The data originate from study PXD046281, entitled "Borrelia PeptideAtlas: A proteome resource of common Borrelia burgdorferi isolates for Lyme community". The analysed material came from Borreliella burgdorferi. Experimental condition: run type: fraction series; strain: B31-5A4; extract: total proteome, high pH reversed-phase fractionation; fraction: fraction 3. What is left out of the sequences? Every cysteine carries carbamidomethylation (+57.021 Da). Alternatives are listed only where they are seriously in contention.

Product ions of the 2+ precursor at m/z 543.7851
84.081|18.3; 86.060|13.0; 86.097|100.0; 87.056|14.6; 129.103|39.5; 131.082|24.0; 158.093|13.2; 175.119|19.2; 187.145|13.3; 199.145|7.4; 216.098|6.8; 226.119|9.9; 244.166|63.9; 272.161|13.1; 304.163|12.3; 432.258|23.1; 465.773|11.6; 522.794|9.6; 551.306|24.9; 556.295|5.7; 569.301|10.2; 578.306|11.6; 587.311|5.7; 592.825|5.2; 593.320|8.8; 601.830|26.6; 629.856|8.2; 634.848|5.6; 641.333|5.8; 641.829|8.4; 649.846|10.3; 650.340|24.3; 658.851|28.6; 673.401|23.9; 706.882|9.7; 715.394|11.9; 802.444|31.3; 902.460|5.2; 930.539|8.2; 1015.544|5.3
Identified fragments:
| m/z | ion |
|---|---|
| 175.119 | y1 |
| 304.163 | y2 |
| 432.258 | y3 |
| 1015.544 | y7 |
| 158.093 | y1-NH3 |
| 84.081 | immonium K-NH3 |
| 86.097 | immonium L/I |
Sequence: AVY[+79.9663]KLKER
Assignment confidence: 0.99
Not ruled out: none
Chemical formula: C46H80N13O15P; Precursor error: -7.2 ppm; Intensity explained: 27%; Bonds covered: 4 of 7